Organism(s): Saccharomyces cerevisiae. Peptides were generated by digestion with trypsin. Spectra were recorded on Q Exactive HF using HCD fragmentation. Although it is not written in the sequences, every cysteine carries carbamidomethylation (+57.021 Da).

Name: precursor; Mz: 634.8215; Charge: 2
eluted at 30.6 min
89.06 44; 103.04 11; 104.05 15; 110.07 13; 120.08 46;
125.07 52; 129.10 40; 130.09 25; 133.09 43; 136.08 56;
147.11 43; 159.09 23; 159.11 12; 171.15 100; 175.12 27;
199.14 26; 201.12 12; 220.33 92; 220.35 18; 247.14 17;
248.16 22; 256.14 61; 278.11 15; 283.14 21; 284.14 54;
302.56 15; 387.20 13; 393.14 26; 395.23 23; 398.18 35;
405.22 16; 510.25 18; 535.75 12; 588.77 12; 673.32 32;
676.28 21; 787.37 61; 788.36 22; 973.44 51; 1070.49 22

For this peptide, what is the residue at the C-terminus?
The residue is lysine (K).

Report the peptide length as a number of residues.
Residue count: 10.

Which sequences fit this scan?
1. VVPWNYDFTK - very high

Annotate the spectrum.
120.08: imm. F
129.10: y_1-H2O
130.09: y_1-NH3
136.08: imm. Y
147.11: y_1
159.09: imm. W
171.15: a_2
199.14: b_2
248.16: y_2
256.14: int(PW-CO)
278.11: int(NY)
284.14: int(PW)
393.14: int(NYD)
395.23: y_3
398.18: int(PWN)
510.25: y_4
535.75: y_8²⁺
673.32: y_5
676.28: int(PWNYD)
787.37: y_6
973.44: y_7
1070.49: y_8